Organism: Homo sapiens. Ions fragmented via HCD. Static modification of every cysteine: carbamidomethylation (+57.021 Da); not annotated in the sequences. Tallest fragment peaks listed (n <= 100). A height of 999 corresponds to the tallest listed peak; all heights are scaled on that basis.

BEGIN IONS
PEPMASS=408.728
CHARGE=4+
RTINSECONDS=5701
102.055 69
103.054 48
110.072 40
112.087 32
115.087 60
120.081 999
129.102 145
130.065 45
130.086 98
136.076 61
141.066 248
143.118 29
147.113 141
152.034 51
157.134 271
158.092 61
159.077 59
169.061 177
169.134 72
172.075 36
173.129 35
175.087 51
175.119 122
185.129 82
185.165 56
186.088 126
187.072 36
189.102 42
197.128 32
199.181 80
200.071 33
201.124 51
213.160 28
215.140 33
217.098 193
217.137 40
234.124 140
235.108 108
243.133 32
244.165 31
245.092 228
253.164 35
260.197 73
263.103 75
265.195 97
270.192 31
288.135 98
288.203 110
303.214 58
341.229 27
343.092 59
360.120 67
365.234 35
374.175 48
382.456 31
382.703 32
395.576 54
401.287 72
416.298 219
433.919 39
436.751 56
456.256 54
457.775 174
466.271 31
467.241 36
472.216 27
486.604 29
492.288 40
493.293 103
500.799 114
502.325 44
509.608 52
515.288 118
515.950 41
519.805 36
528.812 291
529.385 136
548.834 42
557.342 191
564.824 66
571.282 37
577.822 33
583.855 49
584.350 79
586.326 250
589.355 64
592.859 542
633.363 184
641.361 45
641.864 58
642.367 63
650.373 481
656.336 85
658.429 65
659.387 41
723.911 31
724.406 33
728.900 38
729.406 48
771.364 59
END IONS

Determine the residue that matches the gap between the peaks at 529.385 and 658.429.
Difference 129.044, in line with glutamate (E) (residue mass 129.043).

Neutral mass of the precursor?
1630.883 Da, found by subtracting 1.00728 from the m/z and multiplying the difference by 4.

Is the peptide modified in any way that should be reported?
The answer is no.

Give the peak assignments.
- 147.113: y1 +K
- 303.214: y2 +R
- 416.298: y3 +L
- 529.385: y4 +I
- 265.195: y4^2
- 658.429: y5 +E
- 365.234: y6^2 +A
- 500.799: y8^2 +RD
- 557.342: y9^2 +I
- 592.859: y10^2 +A
- 395.576: y10^3
- 650.373: y11^2 +D
- 433.919: y11^3
- 723.911: y12^2 +F
- 186.088: b2 +AN
- 129.102: y1-H2O
- 130.086: y1-NH3
- 492.288: y8-NH3^2
- 583.855: y10-H2O^2
- 584.350: y10-NH3^2
- 641.864: y11-NH3^2
- 169.061: b2-NH3
- 656.336: b12-H2O^2
- 158.092: a2
- 157.134: internal AI-CO
- 159.077: internal DA-CO
- 185.129: internal AI
- 187.072: internal DA
- 215.140: internal EI-CO
- 235.108: internal FD-CO
- 243.133: internal EI
- 263.103: internal FD
- 270.192: internal IR
- 341.229: internal AIR
- 456.256: internal DAIR
- 472.216: internal RDAE
- 102.055: imm. E
- 112.087: imm. R-NH3
- 120.081: imm. F
- 642.367: y11-NH3^2 iso1
- 724.406: y12^2 iso1

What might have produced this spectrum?
ANFDAIRDAEILRK, 99%

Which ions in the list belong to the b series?
b2.